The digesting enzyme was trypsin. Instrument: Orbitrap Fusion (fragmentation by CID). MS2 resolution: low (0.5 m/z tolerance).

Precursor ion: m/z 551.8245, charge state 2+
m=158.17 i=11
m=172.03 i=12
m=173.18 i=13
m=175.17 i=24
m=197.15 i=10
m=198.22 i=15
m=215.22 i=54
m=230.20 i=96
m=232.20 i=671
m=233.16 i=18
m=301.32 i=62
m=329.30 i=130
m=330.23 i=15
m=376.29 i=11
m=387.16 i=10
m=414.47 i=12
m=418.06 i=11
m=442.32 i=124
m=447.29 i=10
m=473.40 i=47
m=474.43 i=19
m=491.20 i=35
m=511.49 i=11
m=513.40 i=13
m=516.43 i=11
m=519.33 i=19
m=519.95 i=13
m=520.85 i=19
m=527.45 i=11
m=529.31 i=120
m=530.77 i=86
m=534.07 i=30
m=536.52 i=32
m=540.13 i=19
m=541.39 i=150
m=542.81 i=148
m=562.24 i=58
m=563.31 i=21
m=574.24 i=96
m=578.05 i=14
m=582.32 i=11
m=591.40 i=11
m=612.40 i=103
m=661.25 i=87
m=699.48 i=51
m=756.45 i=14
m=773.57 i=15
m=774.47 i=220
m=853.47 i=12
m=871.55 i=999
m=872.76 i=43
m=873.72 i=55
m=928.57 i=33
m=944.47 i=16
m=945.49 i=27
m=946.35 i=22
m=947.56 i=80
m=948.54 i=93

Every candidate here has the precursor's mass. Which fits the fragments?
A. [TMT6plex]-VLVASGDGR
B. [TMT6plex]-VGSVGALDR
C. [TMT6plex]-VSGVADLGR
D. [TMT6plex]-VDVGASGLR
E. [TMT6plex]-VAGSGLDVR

A

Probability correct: 99%
Peak annotations: 871.55 [b7+] | 232.20 [y2+] | 774.47 [y8+] | 541.39 [b3+] | 542.81 [parent-H2O++] | 329.30 [b1+] | 442.32 [b2+] | 612.40 [b4+] | 661.25 [y7+] | 301.32 [a1+] | 562.24 [y6+] | 215.22 [y2-NH3+] | 699.48 [b5+] | 491.20 [y5+] | 928.57 [b8+] | 175.17 [y1+] | 563.31 [y6+ isotope]